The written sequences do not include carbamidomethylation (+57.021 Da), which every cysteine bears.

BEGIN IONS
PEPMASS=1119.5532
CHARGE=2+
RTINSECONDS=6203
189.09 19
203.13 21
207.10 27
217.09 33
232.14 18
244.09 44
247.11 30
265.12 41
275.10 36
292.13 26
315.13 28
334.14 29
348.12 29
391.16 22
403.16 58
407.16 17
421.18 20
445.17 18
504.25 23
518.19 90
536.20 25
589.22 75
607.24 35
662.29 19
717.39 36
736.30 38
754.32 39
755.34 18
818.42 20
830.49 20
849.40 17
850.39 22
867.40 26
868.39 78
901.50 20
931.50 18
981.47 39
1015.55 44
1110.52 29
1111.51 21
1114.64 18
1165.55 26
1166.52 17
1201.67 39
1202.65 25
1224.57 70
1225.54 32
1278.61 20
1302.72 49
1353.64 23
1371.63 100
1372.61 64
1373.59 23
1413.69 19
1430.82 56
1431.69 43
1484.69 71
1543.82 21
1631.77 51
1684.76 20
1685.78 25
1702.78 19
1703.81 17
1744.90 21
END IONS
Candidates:
1. MMACGGSIQTSVNALSADVLGR	probable
Modifications: only the fixed ones
Precursor error: +14.1 ppm
Bond coverage: 10 of 21
From protein: T-complex protein 1 subunit eta (CCT7, Q99832)
Protein positions: 323-344
Taxon: Homo sapiens
Observed mass: 2237.092 Da
Termini: one end was not made by the enzyme
Marked peaks: {"232.14": "y2", "717.39": "y7", "830.49": "y8", "901.50": "y9", "1015.55": "y10", "1114.64": "y11", "1201.67": "y12", "1302.72": "y13", "1543.82": "y15", "1744.90": "y18", "1110.52": "precursor-H2O^2"}

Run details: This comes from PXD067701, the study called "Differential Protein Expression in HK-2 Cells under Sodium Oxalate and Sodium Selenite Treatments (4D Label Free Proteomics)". The material is from Homo sapiens. For digestion, trypsin was used. Instrument: Q Exactive; fragmentation: HCD.